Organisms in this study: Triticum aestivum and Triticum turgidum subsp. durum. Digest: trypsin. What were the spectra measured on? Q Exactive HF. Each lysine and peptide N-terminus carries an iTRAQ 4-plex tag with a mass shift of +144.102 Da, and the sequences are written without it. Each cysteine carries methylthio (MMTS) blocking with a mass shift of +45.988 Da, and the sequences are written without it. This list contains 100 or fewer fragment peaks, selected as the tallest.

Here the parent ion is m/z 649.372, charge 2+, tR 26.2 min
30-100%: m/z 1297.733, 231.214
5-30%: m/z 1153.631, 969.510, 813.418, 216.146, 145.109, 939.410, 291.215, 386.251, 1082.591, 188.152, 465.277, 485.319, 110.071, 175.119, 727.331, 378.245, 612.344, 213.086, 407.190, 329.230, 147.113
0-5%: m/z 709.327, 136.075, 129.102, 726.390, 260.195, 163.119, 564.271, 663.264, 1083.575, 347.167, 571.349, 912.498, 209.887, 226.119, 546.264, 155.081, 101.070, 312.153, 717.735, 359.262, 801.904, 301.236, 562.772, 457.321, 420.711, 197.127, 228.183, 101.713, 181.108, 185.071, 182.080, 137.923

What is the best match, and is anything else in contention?
AIGVSNFSSK, probability 99%

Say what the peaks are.
whole tag (145.109); a1+ (188.152); b1+ (216.146); y1+ (291.215); a2+ (301.236); b2+ (329.230); y2+ (378.245); b3+ (386.251); a4+ (457.321); y3+ (465.277); b4+ (485.319); y4+ (612.344); y5+ (726.390); y6+ (813.418); y8+ (969.510); y9+ (1082.591); prec+ (1297.733)

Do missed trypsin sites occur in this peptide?
Zero missed sites.

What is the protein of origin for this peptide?
NADP-dependent oxidoreductase domain-containing protein (TRITD_3Bv1G205240, A0A9R1QS86, Triticum turgidum), residues 151 to 160 (not unique: other genes encoding it, 19).

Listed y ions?
y1, y2, y3, y4, y5, y6, y8 and y9.